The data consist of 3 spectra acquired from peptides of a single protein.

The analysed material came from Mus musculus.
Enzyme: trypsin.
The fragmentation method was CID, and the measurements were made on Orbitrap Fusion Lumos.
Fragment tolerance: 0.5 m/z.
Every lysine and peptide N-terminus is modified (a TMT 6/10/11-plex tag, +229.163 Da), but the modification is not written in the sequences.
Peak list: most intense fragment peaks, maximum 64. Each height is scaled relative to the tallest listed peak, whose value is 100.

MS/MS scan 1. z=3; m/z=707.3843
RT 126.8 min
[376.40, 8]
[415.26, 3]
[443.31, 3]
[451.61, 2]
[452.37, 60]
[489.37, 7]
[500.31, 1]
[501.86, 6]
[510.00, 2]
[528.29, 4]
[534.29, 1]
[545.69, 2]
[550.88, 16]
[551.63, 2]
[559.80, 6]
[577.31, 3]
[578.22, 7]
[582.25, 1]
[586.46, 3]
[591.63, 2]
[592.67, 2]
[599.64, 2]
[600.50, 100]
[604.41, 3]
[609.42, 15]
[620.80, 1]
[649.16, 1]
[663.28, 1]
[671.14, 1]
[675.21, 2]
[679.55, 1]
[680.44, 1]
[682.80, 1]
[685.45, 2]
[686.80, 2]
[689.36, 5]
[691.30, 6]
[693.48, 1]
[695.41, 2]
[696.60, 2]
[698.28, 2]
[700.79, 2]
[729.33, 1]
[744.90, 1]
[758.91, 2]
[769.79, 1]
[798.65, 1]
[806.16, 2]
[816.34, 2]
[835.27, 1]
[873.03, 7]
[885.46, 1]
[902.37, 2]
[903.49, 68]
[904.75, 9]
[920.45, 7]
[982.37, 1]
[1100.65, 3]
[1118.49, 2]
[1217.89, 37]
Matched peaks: 376.40 y1 +K | 489.37 y2 +I | 604.41 y3 +D | 903.49 y6 +PDS | 452.37 y6^2+ | 501.86 y7^2+ +V | 577.31 b3 +IYA | 920.45 b6 +MPD | 559.80 b8^2+ +PT | 609.42 b9^2+ +V | 873.03 b14^2+ | 586.46 y3-18 | 1100.65 b8-18 | 550.88 b8-18^2+ | 600.50 b9-18^2+
Top hit: IYAMPDPTVPDSDIK
P(correct): 99%
Other possibilities: nothing close

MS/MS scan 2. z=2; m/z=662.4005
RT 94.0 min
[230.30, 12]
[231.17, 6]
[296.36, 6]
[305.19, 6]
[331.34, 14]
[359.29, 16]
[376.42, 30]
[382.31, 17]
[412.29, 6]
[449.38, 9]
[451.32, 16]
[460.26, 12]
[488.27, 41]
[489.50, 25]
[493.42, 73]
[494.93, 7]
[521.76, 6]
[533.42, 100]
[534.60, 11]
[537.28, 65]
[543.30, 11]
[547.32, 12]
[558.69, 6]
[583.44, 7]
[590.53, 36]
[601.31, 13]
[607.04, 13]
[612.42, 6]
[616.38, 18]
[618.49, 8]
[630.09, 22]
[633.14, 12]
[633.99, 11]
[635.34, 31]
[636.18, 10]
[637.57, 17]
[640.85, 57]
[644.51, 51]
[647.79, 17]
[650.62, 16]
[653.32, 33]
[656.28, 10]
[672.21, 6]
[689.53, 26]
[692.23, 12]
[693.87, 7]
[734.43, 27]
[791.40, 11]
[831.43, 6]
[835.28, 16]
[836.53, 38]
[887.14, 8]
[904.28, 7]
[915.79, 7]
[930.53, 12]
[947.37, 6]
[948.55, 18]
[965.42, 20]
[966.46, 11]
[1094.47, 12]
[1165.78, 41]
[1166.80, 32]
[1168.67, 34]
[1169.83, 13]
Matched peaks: 376.42 y1 +K | 590.53 y3 +TL | 689.53 y4 +V | 836.53 y5 +F | 488.27 b2 +EE | 635.34 b3 +F | 734.43 b4 +V | 948.55 b6 +TL | 930.53 b6-18 | 331.34 a1 | 460.26 a2 | 359.29 b1 or y1-17 | 653.32 precursor-18^2+ | 636.18 b3 isotope
Top hit: EEFVTLK
P(correct): 99%
Other possibilities: nothing close

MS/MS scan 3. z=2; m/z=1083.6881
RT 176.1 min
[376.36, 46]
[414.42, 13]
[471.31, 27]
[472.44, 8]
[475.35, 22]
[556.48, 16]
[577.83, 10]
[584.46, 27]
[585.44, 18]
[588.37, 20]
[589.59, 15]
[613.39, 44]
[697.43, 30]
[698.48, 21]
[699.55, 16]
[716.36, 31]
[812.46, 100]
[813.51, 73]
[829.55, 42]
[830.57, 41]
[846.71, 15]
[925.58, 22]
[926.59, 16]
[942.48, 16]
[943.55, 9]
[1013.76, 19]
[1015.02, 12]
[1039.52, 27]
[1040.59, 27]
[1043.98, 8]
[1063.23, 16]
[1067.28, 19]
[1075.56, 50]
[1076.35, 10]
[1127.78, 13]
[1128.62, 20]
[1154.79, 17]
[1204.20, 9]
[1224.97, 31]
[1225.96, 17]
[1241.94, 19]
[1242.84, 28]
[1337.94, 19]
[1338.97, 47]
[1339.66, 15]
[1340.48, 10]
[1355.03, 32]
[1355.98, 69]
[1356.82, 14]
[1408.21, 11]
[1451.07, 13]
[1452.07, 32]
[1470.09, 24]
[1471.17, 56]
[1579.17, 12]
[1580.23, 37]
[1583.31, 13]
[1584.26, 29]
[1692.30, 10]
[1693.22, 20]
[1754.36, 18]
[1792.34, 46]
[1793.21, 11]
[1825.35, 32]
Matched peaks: 376.36 y1 +K | 475.35 y2 +V | 588.37 y3 +L | 716.36 y4 +Q | 829.55 y5 +L | 942.48 y6 +I | 1013.76 y7 +A | 1127.78 y8 +N | 1241.94 y9 +N | 1355.03 y10 +L | 1470.09 y11 +D | 414.42 b2 +LA | 471.31 b3 +G | 584.46 b4 +L | 697.43 b5 +L | 812.46 b6 +D | 925.58 b7 +L | 1039.52 b8 +N | 1337.94 b11 +NAI | 1451.07 b12 +L | 1579.17 b13 +Q | 556.48 a4 | 1075.56 precursor-17^2+ | 472.44 b3 isotope | 926.59 b7 isotope | 943.55 y6 isotope
Top hit: LAGLLDLNNAILQLVK
P(correct): 99%
Other possibilities: nothing close

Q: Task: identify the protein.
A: Estrogen-related receptor gamma (Esrrg, P62509).

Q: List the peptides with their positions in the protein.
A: IYAMPDPTVPDSDIK (249-263), LAGLLDLNNAILQLVK (339-354), EEFVTLK (364-370).

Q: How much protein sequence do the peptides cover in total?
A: 8% of the sequence (38 out of 458 residues).